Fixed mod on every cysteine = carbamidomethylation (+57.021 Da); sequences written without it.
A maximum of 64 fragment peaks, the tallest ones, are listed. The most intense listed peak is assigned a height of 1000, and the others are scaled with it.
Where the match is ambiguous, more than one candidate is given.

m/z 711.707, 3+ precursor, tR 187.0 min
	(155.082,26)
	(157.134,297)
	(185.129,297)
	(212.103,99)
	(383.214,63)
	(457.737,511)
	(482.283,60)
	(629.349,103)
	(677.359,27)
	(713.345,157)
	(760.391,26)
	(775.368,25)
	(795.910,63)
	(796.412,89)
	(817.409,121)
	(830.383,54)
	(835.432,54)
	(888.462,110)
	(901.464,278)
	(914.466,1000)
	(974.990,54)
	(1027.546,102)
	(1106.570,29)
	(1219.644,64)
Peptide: ALFPNPDHTLLPGMFVHAR
ID confidence: moderate, 75%
Not ruled out: AIFPNPDHTLLPGMFVHAR (very low, 25%)
The sequence fits with Ile and with Leu.
Neutral mass: 2132.099 Da
Identified fragments (top candidate):
383.214,y3
482.283,y4
629.349,y5
760.391,y6
817.409,y7
914.466,y8
457.737,y8 2+
1027.546,y9
795.910,y14 2+
901.464,y16 2+
974.990,y17 2+
185.129,b2
1106.570,b10
1219.644,b11
157.134,a2
155.082,internal-PG
212.103,internal-PN
677.359,internal-PDHTLL
796.412,y14 2+ M+1

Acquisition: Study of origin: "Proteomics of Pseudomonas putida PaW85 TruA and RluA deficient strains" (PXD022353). Taxonomy: Pseudomonas putida KT2440. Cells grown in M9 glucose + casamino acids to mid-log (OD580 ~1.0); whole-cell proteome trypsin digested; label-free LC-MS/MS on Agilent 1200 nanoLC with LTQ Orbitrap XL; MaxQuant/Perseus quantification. Recorded for this sample: strain: PaW85 (KT2440 isogenic); material: whole cells; genotype: truA deletion; medium: M9 glucose + casamino acids; time: mid-log phase. Peptides were produced with trypsin as the protease. Tandem mass spectra were obtained on LTQ Orbitrap XL.